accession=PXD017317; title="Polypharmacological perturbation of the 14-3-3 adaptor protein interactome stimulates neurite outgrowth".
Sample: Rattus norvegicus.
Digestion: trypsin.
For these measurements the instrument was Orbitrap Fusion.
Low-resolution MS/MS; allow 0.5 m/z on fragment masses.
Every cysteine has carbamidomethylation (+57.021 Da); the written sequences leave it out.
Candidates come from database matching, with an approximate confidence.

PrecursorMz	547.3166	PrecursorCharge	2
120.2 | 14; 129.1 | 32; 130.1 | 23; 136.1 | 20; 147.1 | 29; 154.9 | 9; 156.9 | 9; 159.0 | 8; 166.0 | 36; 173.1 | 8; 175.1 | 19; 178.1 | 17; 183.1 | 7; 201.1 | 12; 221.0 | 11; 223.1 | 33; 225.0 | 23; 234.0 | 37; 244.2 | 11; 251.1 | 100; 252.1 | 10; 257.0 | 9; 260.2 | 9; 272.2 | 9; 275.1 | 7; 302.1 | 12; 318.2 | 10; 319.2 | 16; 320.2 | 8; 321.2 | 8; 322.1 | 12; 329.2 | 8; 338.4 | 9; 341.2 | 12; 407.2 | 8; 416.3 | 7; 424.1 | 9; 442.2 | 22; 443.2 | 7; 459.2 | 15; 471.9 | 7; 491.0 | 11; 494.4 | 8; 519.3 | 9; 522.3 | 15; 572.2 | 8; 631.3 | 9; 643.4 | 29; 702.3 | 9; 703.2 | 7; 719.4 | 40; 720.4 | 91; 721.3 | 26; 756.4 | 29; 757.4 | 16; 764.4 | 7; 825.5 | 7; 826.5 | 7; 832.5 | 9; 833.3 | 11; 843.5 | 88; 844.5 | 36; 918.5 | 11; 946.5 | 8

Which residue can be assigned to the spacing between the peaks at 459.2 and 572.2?
A difference of 113.0 is observed; it matches leucine or isoleucine (L/I), residue mass 113.1.

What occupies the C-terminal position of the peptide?
R, that is, arginine.

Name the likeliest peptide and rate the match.
1. LHSLALHFR - 99%

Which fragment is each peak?
175.1 y1 | 322.1 y2 | 459.2 y3 | 572.2 y4 | 643.4 y5 | 756.4 y6 | 843.5 y7 | 491.0 y8++ | 251.1 b2 | 522.3 b5 | 442.2 y3-NH3 | 825.5 y7-H2O | 826.5 y7-NH3 | 223.1 a2 | 443.2 y3-NH3 iso1 | 757.4 y6 iso1 | 844.5 y7 iso1

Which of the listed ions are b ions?
b2 and b5.

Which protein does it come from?
FERM domain containing 4A (Frmd4a, A0A8I6AR03), residues 731 to 739 (other genes whose proteins hold it: 2).

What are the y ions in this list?
y1, y2, y3, y4, y5, y6, y7 and y8.